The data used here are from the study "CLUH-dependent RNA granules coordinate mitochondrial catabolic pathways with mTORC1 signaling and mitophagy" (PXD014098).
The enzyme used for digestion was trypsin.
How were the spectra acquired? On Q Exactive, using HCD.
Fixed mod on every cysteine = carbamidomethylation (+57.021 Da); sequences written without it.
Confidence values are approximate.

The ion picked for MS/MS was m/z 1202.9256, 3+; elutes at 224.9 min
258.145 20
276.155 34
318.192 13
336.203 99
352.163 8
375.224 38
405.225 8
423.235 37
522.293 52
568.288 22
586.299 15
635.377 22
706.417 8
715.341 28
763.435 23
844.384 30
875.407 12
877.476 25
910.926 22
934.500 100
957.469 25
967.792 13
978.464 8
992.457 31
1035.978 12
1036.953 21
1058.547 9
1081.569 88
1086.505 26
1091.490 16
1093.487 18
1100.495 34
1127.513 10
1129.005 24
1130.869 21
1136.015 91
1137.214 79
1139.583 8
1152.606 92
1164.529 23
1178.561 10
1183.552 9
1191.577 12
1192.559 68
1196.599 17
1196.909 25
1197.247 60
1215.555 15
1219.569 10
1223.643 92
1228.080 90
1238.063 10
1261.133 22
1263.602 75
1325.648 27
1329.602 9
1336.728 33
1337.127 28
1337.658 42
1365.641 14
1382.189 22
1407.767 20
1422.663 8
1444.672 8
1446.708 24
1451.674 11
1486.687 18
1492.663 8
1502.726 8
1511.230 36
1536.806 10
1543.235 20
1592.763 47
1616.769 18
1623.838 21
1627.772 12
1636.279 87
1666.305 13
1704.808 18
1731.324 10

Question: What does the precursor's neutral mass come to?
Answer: Computed: 3605.755 Da. Method: (m/z − 1.00728) × 3.

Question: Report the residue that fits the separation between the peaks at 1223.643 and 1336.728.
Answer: A residue mass of 113.084, that of leucine or isoleucine (L/I), matches the observed gap of 113.085.

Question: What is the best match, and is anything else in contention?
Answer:
1. VVHSYEELEENYTRAYSEALAAFGNGALFVEK, 0.90

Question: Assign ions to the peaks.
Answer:
276.155  y2
375.224  y3
522.293  y4
635.377  y5
318.192  y5²⁺
706.417  y6
763.435  y7
877.476  y8
934.500  y9
1081.569  y10
1152.606  y11
1223.643  y12
1336.728  y13
1407.767  y14
1536.806  y15
1623.838  y16
1139.583  y21²⁺
1196.599  y22²⁺
1261.133  y23²⁺
1325.648  y24²⁺
1382.189  y25²⁺
1446.708  y26²⁺
1511.230  y27²⁺
1592.763  y28²⁺
1636.279  y29²⁺
1704.808  y30²⁺
336.203  b3
423.235  b4
586.299  b5
715.341  b6
844.384  b7
957.469  b8
1086.505  b9
1215.555  b10
1329.602  b11
1492.663  b12
875.407  b14²⁺
910.926  b15²⁺
992.457  b16²⁺
1035.978  b17²⁺
1100.495  b18²⁺
1136.015  b19²⁺
1192.559  b20²⁺
1228.080  b21²⁺
1263.602  b22²⁺
1337.127  b23²⁺
1365.641  b24²⁺
1422.663  b25²⁺
1486.687  b27²⁺
1543.235  b28²⁺
1616.769  b29²⁺
1666.305  b30²⁺
258.145  y2-H2O
1502.726  y27-NH3²⁺
1627.772  y29-NH3²⁺
405.225  b4-H2O
568.288  b5-H2O
1091.490  b18-H2O²⁺
1183.552  b20-H2O²⁺
1219.569  b21-NH3²⁺
1196.909  precursor-H2O³⁺
1197.247  precursor-NH3³⁺

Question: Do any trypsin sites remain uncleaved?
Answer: 1 missed, following R14.

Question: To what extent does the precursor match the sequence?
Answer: The calculated m/z equals 1202.9178; accordingly, the error equals +6.5 ppm.

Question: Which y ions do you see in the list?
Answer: y2, y3, y4, y5, y6, y7, y8, y9, y10, y11, y12, y13, y14, y15, y16, y21, y22, y23, y24, y25, y26, y27, y28, y29 and y30.